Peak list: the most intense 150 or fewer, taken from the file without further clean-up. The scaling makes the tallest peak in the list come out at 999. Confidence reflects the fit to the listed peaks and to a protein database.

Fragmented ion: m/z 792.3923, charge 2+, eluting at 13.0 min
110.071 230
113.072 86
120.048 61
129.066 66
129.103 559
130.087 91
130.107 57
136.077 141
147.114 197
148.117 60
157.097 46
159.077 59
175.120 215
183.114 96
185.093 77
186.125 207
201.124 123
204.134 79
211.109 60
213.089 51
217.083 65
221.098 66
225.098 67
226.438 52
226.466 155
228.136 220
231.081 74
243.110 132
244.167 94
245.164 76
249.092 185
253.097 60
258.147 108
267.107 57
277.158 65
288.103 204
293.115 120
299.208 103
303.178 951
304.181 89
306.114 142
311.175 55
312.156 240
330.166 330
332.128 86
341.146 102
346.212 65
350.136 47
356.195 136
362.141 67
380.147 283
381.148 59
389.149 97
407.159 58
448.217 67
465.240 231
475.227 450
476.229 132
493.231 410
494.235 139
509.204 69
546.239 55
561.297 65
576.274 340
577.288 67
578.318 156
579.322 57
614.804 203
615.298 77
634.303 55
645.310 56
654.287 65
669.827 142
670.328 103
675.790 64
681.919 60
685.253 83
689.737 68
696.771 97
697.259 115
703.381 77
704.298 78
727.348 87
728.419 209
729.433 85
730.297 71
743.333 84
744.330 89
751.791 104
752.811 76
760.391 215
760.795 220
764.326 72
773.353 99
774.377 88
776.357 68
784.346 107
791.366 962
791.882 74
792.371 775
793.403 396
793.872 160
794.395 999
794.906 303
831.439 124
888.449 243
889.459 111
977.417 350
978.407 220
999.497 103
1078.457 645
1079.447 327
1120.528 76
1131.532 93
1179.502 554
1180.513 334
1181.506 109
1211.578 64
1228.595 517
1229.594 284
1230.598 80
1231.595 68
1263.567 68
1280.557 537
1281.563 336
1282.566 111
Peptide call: INQPDQGAGGAQTAQK
Confidence in the match: 0.99
Chemical formula: C64H106N22O25
Precursor error: +0.1 ppm
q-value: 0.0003
Neutral mass: 1582.770 Da
Annotation:
- 129.103: y1-H2O
- 130.087: y1-NH3
- 130.107: y1-H2O iso1
- 147.114: y1
- 148.117: y1 iso1
- 211.109: b2-NH3
- 228.136: b2
- 258.147: y2-NH3
- 346.212: y3
- 356.195: b3
- 614.804: y13++
- 669.827: y14-H2O++
- 670.328: y14-H2O++ iso1
- 703.381: y7
- 727.348: y15-NH3++
- 831.439: y9
- 999.497: y11-NH3
- 1211.578: y13-NH3
- 1228.595: y13
- 1229.594: y13 iso1
- 1230.598: y13 iso2
- 1231.595: y13 iso3

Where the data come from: The proteins had been digested by trypsin. Tandem mass spectra were obtained by HCD.